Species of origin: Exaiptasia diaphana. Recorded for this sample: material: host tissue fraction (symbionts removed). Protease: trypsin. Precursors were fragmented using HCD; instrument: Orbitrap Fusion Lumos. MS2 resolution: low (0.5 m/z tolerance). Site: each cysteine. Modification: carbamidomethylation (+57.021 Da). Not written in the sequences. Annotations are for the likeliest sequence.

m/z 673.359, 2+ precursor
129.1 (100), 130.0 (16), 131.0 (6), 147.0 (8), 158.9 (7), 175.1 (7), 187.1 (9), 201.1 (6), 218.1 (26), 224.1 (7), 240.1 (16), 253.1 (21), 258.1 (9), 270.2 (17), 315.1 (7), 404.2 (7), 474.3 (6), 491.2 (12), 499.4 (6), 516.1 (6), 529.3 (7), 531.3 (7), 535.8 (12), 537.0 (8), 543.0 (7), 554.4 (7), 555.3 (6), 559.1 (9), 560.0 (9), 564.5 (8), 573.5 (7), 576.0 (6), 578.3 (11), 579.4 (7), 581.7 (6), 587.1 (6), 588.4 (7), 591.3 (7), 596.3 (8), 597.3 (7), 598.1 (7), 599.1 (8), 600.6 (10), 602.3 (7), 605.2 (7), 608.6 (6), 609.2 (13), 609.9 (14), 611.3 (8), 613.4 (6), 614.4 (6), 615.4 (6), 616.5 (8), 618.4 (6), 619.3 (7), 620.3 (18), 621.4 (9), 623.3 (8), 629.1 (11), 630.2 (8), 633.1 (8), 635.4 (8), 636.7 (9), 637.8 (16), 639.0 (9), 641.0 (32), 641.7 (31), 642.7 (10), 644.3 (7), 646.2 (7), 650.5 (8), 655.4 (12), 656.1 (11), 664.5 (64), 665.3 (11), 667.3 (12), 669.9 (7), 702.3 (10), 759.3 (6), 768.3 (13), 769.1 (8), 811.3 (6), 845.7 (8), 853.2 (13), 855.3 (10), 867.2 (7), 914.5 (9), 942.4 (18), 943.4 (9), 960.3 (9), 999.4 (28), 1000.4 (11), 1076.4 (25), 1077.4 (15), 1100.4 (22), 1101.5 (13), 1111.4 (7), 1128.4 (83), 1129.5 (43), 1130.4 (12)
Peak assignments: 218.1 y(2) | 404.2 y(4) | 491.2 y(5) | 1076.4 y(12) | 270.2 b(2) | 596.3 b(6) | 667.3 b(7) | 768.3 b(8) | 855.3 b(9) | 942.4 b(10) | 999.4 b(11) | 1128.4 b(12) | 201.1 y(2)-NH3 | 253.1 b(2)-NH3 | 1111.4 b(12)-NH3 | 914.5 a(10) | 578.3 b(6)-H2O or y(6) | 664.5 precursor-H2O^2 | 769.1 b(8) iso1 | 943.4 b(10) iso1 | 1000.4 b(11) iso1 | 1077.4 y(12) iso1 | 1129.5 b(12) iso1
Candidates: {"LRPSAAATSSGEKA": "secure"}
PTMs: none; Formula: C55H96N18O21; Monoisotopic mass: 1344.6997 Da; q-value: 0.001; Neutral mass: 1344.703 Da; Order not fixed by the main ion series: L1-R2, P3-A6, K13-A14